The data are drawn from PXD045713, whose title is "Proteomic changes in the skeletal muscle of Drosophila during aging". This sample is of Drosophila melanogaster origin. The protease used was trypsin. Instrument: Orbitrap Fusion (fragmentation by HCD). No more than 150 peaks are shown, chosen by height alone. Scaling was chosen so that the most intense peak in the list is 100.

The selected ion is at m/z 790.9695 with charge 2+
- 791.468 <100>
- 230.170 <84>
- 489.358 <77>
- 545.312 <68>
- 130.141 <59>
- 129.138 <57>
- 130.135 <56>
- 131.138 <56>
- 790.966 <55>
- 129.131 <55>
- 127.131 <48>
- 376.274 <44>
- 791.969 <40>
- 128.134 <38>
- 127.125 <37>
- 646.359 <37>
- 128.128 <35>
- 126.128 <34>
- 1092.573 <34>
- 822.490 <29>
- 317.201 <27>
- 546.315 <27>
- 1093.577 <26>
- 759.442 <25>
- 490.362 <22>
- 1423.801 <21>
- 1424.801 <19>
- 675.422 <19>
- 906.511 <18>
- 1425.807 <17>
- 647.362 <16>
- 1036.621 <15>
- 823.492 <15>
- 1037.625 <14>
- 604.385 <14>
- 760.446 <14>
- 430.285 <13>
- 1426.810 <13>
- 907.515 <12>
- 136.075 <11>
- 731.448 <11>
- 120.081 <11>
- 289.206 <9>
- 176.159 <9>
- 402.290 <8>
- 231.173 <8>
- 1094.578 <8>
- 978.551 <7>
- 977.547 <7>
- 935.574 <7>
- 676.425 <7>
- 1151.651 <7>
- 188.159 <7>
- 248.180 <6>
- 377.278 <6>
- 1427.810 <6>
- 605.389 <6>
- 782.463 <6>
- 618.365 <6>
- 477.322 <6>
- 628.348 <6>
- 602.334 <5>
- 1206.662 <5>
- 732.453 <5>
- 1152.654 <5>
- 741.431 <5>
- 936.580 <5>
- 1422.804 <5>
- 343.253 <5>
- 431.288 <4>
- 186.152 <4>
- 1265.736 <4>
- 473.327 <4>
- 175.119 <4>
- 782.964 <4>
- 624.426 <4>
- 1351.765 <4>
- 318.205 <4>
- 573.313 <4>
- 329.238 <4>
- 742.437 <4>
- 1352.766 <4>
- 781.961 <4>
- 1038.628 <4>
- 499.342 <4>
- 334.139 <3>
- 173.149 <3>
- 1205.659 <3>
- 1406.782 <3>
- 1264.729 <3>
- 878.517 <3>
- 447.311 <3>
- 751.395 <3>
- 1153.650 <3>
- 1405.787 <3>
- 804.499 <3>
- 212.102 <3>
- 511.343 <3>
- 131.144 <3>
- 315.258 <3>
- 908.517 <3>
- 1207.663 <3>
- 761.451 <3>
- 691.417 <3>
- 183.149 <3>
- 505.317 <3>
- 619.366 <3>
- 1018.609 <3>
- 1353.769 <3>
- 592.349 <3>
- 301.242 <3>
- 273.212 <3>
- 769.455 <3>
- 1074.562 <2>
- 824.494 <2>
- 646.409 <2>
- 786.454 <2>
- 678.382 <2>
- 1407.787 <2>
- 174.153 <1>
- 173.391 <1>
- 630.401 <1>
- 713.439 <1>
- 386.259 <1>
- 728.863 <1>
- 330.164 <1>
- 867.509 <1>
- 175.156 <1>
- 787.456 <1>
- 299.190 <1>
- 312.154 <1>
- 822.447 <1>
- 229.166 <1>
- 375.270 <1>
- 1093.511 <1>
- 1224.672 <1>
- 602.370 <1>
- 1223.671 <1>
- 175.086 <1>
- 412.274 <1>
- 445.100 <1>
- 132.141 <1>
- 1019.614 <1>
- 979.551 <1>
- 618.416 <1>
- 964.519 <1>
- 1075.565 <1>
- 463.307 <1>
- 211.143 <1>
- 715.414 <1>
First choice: [TMT6plex]-SLDTIFADLK[TMT6plex] [0.99]
Modifications: a TMT 6/10/11-plex tag on the N-terminus and a TMT 6/10/11-plex tag on K10; Error: +1.1 ppm; Cleavages seen: 9 of 9
Matched peaks: 120.081 is imm(F), 126.128 is tag reporter, 127.125 is tag reporter, 127.131 is tag reporter, 128.128 is tag reporter, 128.134 is tag reporter, 129.131 is tag reporter, 129.138 is tag reporter, 130.135 is tag reporter, 130.141 is tag reporter, 131.138 is tag reporter, 131.144 is tag reporter, 132.141 is tag reporter M+1, 230.170 is intact tag, 231.173 is intact tag M+1, 289.206 is a1, 312.154 is int(LDT-18), 317.201 is b1, 318.205 is b1 M+1, 330.164 is int(LDT), 334.139 is int(FAD), 376.274 is y1, 377.278 is y1 M+1, 402.290 is a2, 412.274 is b2-18, 430.285 is b2, 431.288 is b2 M+1, 489.358 is y2, 490.362 is y2 M+1, 545.312 is b3, 546.315 is b3 M+1, 604.385 is y3, 605.389 is y3 M+1, 618.365 is a4, 619.366 is a4 M+1, 628.348 is b4-18, 646.359 is b4, 647.362 is b4 M+1, 675.422 is y4, 676.425 is y4 M+1, 731.448 is a5, 732.453 is a5 M+1, 741.431 is b5-18, 742.437 is b5-18 M+1, 759.442 is b5, 760.446 is b5 M+1, 761.451 is b5 M+2, 781.961 is precursor-18^2+, 782.463 is precursor-18^2+ M+1, 782.964 is precursor-18^2+ M+2, 790.966 is precursor^2+, 791.468 is precursor^2+ M+1, 791.969 is precursor^2+ M+2, 822.490 is y5, 823.492 is y5 M+1, 824.494 is y5 M+2, 878.517 is a6, 906.511 is b6, 907.515 is b6 M+1, 908.517 is b6 M+2, 935.574 is y6, 936.580 is y6 M+1, 977.547 is b7, 978.551 is b7 M+1, 979.551 is b7 M+2, 1018.609 is y7-18, 1019.614 is y7-18 M+1, 1036.621 is y7, 1037.625 is y7 M+1, 1038.628 is y7 M+2, 1074.562 is b8-18, 1075.565 is b8-18 M+1, 1092.573 is b8, 1093.577 is b8 M+1, 1094.578 is b8 M+2, 1151.651 is y8, 1152.654 is y8 M+1, 1153.650 is y8 M+2, 1205.659 is b9, 1264.729 is y9, 1265.736 is y9 M+1